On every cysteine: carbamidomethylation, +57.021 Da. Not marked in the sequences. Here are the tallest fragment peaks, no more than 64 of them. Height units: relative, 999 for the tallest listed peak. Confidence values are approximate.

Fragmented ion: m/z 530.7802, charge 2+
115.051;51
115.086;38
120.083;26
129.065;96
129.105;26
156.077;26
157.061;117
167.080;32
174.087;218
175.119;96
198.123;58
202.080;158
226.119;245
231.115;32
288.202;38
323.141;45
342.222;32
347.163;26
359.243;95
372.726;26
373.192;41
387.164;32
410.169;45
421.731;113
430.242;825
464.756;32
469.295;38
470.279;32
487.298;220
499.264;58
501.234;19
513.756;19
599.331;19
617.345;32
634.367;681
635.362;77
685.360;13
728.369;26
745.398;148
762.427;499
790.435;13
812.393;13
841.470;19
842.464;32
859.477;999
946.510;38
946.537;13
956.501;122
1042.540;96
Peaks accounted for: 175.12 is y1 +R, 288.20 is y2 +L, 359.24 is y3 +A, 487.30 is y4 +Q, 634.37 is y5 +F, 762.43 is y6 +Q, 859.48 is y7 +P, 430.24 is y7^2, 946.51 is y8 +S, 202.08 is b2 +NS, 617.35 is y5-NH3, 745.40 is y6-NH3, 421.73 is y7-NH3^2, 464.76 is y8-H2O^2, 410.17 is b4-NH3, 174.09 is a2, 198.12 is int. PQ-CO, 226.12 is int. PQ, 120.08 is imm. F
Proposed peptide: NSPQFQALR
ID confidence: very strong, 99%
Theoretical neutral mass: 1059.5461 Da
Explained intensity: 79%
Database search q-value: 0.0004
Protein: Ubiquitin receptor RAD23 (LOC101500479, A0A1S2XJE8)
Location: 259-267

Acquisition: Derived from Cicer arietinum. Digest: trypsin. Instrument = TripleTOF 6600.